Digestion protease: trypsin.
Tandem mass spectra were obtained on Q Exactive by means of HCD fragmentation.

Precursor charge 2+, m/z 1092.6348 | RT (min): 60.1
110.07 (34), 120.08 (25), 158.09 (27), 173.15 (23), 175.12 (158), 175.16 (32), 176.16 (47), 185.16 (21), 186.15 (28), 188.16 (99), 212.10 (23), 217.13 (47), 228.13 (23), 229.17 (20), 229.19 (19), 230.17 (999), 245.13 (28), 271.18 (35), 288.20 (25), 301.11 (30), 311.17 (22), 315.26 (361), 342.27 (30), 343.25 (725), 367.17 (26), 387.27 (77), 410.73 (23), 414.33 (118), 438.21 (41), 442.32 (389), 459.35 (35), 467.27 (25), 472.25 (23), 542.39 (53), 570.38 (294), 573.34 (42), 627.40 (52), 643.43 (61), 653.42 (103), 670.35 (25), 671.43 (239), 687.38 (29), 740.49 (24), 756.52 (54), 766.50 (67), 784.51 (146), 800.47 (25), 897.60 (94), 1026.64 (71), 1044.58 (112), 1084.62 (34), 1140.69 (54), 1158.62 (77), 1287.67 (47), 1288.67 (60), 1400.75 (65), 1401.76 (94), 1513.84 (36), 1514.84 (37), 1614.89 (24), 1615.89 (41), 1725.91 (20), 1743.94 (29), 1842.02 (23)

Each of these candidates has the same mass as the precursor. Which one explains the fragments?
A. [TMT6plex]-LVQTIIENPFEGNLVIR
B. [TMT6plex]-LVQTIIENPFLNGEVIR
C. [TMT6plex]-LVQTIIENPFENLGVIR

Candidate B. Matched b and y ions: 19 for A, 21 for B and 19 for C.

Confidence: 99%
Fragment matches: [(120.08, "F immonium"), (158.09, "y1-NH3"), (175.12, "y1"), (212.10, "NP internal"), (217.13, "PF-CO internal"), (228.13, "VQ internal"), (230.17, "tag ion"), (245.13, "PF internal"), (271.18, "y2-NH3"), (288.20, "y2"), (301.11, "NGE internal"), (315.26, "a1"), (343.25, "b1"), (387.27, "y3"), (414.33, "a2"), (442.32, "b2"), (472.25, "NPFL internal"), (542.39, "a3"), (570.38, "b3"), (573.34, "y5"), (643.43, "a4"), (653.42, "b4-H2O"), (670.35, "y6-NH3"), (671.43, "b4"), (687.38, "y6"), (756.52, "a5"), (766.50, "b5-H2O"), (784.51, "b5"), (800.47, "y7"), (897.60, "b6"), (1026.64, "b7"), (1044.58, "y9"), (1140.69, "b8"), (1158.62, "y10"), (1287.67, "y11"), (1288.67, "y11 13C"), (1400.75, "y12"), (1401.76, "y12 13C"), (1513.84, "y13"), (1514.84, "y13 13C"), (1614.89, "y14"), (1615.89, "y14 13C"), (1725.91, "y15-NH3"), (1842.02, "y16")]